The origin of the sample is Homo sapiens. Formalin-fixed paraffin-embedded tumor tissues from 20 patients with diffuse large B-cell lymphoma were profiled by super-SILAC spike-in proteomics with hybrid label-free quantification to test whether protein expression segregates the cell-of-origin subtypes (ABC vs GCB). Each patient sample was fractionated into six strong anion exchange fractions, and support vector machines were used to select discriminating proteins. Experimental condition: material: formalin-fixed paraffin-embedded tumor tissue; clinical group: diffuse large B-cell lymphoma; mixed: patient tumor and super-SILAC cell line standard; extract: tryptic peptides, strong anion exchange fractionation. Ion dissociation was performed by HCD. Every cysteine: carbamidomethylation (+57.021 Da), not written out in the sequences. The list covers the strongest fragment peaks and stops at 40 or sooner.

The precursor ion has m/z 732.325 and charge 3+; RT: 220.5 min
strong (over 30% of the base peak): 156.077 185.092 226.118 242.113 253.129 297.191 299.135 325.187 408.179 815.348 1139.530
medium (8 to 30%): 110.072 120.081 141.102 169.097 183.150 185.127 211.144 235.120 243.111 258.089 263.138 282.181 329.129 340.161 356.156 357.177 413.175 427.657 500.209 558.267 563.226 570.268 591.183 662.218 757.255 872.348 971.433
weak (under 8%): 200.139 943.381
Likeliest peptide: [+42.0106]-AAGGGGSCDPLAPAGVPCAFSPH
Probability: 99%
Modifications: acetylation on the N-terminus
Elemental formula: C93H139N27O31S2
Monoisotopic mass: 2193.9572 Da
Bond coverage: 13 of 22
From protein: WD repeat-containing protein 43 (WDR43, Q15061)
Taxon: Homo sapiens
Measured neutral mass: 2193.953 Da
Order not fixed by the main ion series: A1-A2, C8-A12, P13-A14, G15-V16, P17-C18, A19-F20
Ion assignments:
- 110.072: Imm-H
- 120.081: Imm-F
- 141.102: AP-CO internal
- 156.077: y1+
- 169.097: AP internal
- 183.150: PL-CO internal
- 185.092: b2+
- 185.127: LA internal
- 211.144: PL internal
- 226.118: PAG internal
- 235.120: y2-H2O+
- 242.113: b3+
- 243.111: AGGG internal
- 253.129: y2+
- 258.089: PC internal
- 282.181: PLA internal
- 299.135: b4+
- 325.187: PAGV internal
- 329.129: PCA internal
- 340.161: y3+
- 356.156: b5+
- 408.179: y7++
- 413.175: b6+
- 500.209: b7+
- 558.267: y5+
- 563.226: PCAFS internal
- 570.268: y11++
- 757.255: b9-H2O+
- 815.348: y7+
- 971.433: y9+
- 1139.530: y11+